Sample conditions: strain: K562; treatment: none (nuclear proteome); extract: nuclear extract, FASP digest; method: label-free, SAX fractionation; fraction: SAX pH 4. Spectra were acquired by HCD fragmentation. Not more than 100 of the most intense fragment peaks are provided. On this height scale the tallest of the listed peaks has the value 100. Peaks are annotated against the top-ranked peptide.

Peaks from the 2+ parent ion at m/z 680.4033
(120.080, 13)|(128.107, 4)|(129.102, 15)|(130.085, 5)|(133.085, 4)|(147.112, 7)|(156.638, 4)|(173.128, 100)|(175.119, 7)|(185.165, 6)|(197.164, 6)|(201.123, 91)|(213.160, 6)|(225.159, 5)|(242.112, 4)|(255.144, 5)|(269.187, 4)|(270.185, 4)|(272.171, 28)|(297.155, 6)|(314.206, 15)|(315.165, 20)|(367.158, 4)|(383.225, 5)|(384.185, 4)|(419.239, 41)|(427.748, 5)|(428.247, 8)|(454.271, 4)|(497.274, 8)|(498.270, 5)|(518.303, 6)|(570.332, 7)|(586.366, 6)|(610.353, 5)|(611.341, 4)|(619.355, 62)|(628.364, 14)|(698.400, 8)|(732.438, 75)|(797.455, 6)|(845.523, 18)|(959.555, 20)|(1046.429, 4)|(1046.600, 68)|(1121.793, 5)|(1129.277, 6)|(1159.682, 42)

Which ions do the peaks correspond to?
y1 +R (175.119), y2 +P (272.171), y3 +F (419.239), y4 +V (518.303), y5 +T (619.355), y6 +I (732.438), y7 +L (845.523), y9 +SN (1046.600), y10 +I (1159.682), b2 +SI (201.123), b3 +I (314.206), b6 +SNL (628.364), y2-NH3 (255.144), b4-H2O (383.225), b5-H2O (497.274), b6-H2O (610.353), b6-NH3 (611.341), a2 (173.128), int(ISN-H2O) (297.155), int(ISN) (315.165), int(IISN) (428.247), immonium F (120.080)

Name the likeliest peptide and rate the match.
1) SIISNLITVFPR | near certain, 99%

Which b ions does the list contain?
b2, b3 and b6.